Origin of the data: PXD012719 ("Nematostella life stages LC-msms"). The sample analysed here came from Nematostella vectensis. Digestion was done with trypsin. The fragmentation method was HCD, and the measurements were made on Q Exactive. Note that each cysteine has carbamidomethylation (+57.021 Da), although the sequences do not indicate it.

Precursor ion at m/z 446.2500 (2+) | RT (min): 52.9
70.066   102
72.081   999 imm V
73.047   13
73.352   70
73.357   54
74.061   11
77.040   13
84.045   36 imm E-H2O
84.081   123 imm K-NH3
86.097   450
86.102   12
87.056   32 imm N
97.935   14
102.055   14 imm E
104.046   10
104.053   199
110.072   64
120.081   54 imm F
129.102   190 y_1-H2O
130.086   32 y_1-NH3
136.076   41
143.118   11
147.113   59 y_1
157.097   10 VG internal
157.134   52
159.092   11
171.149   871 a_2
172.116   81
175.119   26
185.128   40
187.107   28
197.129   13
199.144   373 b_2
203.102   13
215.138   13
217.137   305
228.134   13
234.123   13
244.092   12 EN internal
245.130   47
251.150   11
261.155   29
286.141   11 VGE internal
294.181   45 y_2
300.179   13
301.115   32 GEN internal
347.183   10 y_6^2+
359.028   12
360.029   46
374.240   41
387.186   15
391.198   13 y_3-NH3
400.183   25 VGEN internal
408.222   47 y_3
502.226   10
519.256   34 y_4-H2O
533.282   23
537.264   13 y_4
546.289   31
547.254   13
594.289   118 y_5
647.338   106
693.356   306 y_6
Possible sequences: {"VVVGENFK": "near certain"}
Modified residues: none
Formula: C41H66N10O12
Precursor mass error: -0.8 ppm
Matched intensity: 63%
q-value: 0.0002
Source protein: Protein disulfide-isomerase (NEMVEDRAFT_v1g218982, A7SXD7)
Residues: 365-372
Residues the ladder does not order: none